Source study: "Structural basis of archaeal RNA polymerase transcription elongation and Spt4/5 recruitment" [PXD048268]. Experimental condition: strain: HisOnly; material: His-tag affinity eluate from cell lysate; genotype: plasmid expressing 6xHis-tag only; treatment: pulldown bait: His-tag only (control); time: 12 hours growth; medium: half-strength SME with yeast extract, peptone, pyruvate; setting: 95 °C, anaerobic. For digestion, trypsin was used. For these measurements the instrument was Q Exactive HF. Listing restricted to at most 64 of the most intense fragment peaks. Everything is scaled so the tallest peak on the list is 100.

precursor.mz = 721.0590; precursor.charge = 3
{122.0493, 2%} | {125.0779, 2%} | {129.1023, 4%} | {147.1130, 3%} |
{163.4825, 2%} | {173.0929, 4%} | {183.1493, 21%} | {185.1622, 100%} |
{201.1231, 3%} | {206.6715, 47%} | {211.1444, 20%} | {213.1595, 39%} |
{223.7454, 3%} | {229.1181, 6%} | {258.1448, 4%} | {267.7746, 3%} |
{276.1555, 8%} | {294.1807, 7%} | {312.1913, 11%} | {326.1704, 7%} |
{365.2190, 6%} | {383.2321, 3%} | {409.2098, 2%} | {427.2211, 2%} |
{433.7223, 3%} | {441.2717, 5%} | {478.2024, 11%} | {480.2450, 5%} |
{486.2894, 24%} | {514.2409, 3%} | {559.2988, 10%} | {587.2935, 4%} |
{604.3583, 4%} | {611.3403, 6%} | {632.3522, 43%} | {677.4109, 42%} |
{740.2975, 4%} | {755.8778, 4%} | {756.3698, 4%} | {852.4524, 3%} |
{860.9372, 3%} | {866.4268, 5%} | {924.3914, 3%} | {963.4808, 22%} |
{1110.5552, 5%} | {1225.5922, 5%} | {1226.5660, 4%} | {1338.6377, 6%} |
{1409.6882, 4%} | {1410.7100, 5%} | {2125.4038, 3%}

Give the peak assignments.
- a2+, 185.1622
- b2+, 213.1595
- y4+, 486.2894
- y8+, 963.4808
- internal PL-CO, 183.1493
- internal PL, 211.1444
- internal PHQD, 478.2024
- internal PLT, 312.1913
- y2+, 276.1555
- internal IDP, 326.1704
- internal PLT-H2O, 294.1807
- internal ID, 229.1181
- internal PLTAID, 611.3403
- y10+, 1225.5922
- y9+, 1110.5552
- b4+, 441.2717
- y7+, 866.4268
- y1-H2O+, 129.1023
- y2-H2O+, 258.1448
- internal TA, 173.0929
- y12+, 1409.6882
- y13++, 755.8778
- internal ID-CO, 201.1231
- y15-NH3++, 852.4524
- y7++, 433.7223
- y1+, 147.1130
- y15++, 860.9372
- internal DPLT, 427.2211

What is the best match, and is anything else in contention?
LVIDPLTAIDFPHQDPIEK 99%

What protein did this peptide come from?
Recombinase (PFDSM3638_04370, A0A5C0XN40), residues 127 to 145.

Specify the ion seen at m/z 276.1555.
m/z 276.1555 is y2+: the last 2 residues (EK), charge 1+.

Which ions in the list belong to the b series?
b2 and b4.